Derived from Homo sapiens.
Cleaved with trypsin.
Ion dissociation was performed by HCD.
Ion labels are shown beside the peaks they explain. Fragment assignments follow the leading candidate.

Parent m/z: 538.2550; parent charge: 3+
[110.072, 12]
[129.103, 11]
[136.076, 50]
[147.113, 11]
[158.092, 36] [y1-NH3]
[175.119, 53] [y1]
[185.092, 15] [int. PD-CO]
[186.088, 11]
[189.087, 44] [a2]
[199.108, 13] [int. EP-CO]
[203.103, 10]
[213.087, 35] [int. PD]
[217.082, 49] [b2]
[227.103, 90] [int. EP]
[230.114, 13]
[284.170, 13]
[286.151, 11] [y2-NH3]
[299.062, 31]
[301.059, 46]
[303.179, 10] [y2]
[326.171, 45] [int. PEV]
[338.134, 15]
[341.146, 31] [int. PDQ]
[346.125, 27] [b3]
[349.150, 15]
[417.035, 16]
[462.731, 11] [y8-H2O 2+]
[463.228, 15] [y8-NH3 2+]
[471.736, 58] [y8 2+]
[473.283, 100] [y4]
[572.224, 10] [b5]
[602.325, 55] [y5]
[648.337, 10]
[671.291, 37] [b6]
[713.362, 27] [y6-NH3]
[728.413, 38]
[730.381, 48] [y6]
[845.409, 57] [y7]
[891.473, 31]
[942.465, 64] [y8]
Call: SEEPEVPDQEGLQR
Probability correct: 99%
Could also be: none close
PTMs: none; Formula: C66H105N19O28; Calculated monoisotopic mass: 1611.7376 Da; Explained intensity: 74%; Backbone bonds with an ion: 10 of 13; Species: Homo sapiens; Residues whose order the peaks leave open: S1-E2, P4-E5, G11-L12